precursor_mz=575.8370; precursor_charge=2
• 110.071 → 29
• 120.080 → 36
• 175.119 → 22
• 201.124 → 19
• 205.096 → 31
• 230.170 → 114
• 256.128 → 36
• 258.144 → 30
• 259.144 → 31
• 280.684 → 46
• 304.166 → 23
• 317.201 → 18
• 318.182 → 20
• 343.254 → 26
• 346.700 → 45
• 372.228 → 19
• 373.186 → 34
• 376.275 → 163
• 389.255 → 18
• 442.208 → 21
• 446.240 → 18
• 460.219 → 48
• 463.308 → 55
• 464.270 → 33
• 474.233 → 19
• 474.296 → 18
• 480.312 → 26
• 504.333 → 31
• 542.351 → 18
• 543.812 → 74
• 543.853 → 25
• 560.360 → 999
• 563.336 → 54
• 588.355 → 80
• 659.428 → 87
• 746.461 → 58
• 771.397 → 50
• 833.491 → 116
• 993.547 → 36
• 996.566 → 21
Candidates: {"FGISSVPSK[TMT6plex]": "high, 99%"}
Modified residues: a TMT 6/10/11-plex tag on K9 | Formula: C50[13C]4H88N11[15N]O15 | Cleavages seen: 7 of 8 | Organism: Felis catus | Measured neutral mass: 1149.659 Da | Residues the ladder does not order: F1-G2
What each peak is: 120.080 immonium F | 201.124 int IS | 205.096 b2 | 230.170 intact tag | 258.144 int GIS | 318.182 b3 | 376.275 y1 | 463.308 y2 | 474.233 b5-H2O | 542.351 y3-H2O | 560.360 y3 | 659.428 y4 | 746.461 y5 | 833.491 y6

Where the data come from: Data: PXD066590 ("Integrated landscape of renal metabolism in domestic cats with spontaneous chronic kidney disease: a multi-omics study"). The material is from Felis catus. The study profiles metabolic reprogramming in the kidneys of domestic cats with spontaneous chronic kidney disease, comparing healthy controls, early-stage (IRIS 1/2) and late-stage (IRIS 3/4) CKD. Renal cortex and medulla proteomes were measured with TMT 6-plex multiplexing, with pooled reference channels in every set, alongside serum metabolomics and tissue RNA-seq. Recorded for this sample: material: kidney medulla. Proteins were proteolysed with trypsin. Instrument = Orbitrap Fusion Lumos.